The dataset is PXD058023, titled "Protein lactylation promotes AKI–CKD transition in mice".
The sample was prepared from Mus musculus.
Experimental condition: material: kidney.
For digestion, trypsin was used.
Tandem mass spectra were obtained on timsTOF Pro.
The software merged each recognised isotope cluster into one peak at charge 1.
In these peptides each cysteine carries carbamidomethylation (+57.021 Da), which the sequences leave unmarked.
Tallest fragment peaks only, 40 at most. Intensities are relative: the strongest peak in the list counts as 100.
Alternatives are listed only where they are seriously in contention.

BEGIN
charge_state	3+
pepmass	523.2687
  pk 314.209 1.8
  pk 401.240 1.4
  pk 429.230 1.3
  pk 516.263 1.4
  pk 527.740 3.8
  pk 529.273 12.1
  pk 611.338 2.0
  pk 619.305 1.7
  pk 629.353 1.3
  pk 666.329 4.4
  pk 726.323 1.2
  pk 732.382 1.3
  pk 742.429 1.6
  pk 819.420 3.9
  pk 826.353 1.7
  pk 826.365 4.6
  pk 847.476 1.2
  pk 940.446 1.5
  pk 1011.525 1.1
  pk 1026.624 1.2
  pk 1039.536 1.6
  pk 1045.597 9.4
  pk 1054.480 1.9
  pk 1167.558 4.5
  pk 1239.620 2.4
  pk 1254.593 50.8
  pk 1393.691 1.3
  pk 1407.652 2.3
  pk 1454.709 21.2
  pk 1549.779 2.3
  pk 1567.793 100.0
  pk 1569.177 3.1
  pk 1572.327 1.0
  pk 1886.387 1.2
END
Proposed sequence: LK[+72.0211]SLDICHPQER
How sure: 70%
Fragment ions:
314.209 → b2
401.240 → b3
527.740 → y8++
529.273 → y4
611.338 → b5-H2O
629.353 → b5
666.329 → y5
742.429 → b6
826.365 → y6
1011.525 → a8
1039.536 → b8
1054.480 → y8
1167.558 → y9
1254.593 → y10
1393.691 → b11
1454.709 → y11
1567.793 → p